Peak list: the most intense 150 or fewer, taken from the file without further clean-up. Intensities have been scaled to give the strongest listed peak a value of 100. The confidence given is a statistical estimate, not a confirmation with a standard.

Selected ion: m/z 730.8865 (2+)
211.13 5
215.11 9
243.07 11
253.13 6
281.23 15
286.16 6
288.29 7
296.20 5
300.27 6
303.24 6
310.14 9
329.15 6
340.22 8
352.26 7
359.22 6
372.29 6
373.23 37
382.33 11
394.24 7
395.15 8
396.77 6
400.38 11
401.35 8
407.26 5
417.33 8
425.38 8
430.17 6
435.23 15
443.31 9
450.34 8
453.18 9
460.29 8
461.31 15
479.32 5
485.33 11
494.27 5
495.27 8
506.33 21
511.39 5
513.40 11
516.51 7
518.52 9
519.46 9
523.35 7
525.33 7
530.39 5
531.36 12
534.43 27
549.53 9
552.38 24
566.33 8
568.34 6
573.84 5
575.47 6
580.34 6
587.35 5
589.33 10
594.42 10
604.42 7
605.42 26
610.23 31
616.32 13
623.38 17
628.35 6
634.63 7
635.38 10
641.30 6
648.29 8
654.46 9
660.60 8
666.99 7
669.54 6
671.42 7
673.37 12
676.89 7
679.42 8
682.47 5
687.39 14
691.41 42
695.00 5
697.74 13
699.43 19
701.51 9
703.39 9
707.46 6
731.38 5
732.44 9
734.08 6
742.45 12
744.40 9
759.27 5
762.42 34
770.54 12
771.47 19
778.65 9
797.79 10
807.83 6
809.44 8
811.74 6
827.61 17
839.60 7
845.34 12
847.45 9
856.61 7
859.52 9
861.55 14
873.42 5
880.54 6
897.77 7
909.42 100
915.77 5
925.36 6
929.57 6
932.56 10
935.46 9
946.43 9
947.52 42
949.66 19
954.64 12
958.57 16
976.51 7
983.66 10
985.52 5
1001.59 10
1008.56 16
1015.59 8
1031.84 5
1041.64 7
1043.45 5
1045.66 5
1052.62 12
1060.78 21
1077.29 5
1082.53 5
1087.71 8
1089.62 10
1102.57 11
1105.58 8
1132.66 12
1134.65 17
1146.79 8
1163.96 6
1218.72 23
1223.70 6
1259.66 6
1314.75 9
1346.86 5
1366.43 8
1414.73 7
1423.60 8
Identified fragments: y3 373.23, y4 460.29, y7 691.41, y8 762.42, y9 909.42, y10 1008.56, y12 1218.72, y12++ 610.23, b2 243.07, b3 340.22, b4 453.18, b5 552.38, b6 699.43, b7 770.54, b8 827.61, b10 1001.59, b13 1314.75, y4-NH3 443.31, y5-NH3 530.39, y6-H2O 616.32, y7-H2O 673.37, y8-H2O 744.40, b4-H2O 435.23, b5-H2O 534.43, b8-H2O 809.44, b10-H2O 983.66, a2 215.11, a4 425.38, a6 671.42
First choice: ELPLVFAGSSSPEK (secure, 99%)
Molecular formula: C66H105N15O22; Monoisotopic mass: 1459.7559 Da; Precursor mass error: +1.8 ppm; Intensity explained: 34%; Bonds covered: 10 of 13; Observed mass: 1459.758 Da; Order taken from the database: E1-L2, P12-E13

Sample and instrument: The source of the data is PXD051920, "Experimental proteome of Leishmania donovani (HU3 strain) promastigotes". Organism(s): Leishmania donovani. Experimental condition: strain: HU3; material: promastigote cells; time: mid-logarithmic growth phase; medium: RPMI with 10% fetal bovine serum and hemin. The enzyme used for digestion was trypsin. The instrument in this experiment was LTQ Orbitrap Velos. Low-resolution MS/MS; allow 0.5 m/z on fragment masses.